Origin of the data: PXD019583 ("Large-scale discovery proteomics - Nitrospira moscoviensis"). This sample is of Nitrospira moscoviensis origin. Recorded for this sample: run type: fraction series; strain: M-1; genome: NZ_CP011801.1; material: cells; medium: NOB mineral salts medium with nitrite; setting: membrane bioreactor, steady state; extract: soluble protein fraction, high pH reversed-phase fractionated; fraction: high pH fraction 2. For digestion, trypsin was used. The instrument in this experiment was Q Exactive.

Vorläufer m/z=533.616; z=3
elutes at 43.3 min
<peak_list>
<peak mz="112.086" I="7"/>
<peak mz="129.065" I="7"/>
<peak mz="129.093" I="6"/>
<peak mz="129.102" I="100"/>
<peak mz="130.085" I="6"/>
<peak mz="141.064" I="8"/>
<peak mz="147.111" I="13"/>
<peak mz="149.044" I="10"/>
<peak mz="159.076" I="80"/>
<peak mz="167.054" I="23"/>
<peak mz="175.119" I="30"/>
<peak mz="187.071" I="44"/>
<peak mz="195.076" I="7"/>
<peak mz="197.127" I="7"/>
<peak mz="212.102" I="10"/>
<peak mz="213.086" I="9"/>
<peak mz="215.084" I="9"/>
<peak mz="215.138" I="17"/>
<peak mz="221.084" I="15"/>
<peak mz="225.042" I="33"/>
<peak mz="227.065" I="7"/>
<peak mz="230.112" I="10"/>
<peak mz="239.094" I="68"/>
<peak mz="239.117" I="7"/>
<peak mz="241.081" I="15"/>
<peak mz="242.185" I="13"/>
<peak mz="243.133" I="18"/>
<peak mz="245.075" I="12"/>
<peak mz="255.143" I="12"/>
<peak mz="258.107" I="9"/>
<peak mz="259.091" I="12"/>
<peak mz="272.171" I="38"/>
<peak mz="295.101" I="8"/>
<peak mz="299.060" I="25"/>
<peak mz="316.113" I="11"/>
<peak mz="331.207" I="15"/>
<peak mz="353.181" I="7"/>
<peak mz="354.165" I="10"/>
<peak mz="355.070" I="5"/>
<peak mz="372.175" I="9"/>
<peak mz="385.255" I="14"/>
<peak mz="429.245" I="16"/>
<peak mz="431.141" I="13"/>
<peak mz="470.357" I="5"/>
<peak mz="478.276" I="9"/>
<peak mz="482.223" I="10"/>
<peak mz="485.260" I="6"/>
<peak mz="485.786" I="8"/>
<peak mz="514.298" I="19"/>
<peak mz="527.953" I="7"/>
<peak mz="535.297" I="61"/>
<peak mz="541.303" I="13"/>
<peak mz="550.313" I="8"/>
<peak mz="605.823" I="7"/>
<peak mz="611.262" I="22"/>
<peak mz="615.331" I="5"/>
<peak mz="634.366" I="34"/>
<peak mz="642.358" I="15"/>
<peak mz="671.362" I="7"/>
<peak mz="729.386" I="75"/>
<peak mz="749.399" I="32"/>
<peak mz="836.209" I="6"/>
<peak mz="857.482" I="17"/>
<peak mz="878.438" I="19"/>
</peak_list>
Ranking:
  QELEELKSQEIPR	confident
Modified residues: none; Formula: C68H115N19O25; Theoretical neutral mass: 1597.8312 Da; Observed mass: 1597.826 Da
Peak identities: 729.386 [y6]; 272.171 [y2]; 175.119 [y1]; 611.262 [b5-H2O]; 514.298 [y4]; 857.482 [y7]; 429.245 [y7^2]; 241.081 [b2-NH3]; 642.358 [y5]; 385.255 [y3]; 541.303 [y9-H2O^2]; 255.143 [y2-NH3]; 230.112 [a2]; 354.165 [b3-NH3]; 482.223 [b4-H2O]; 372.175 [int ELE]; 258.107 [b2]; 485.786 [y8^2]; 550.313 [y9^2]; 353.181 [b3-H2O]; 605.823 [y10-H2O^2]; 112.086 [R-NH3 immonium]; 485.260 [int LEEL]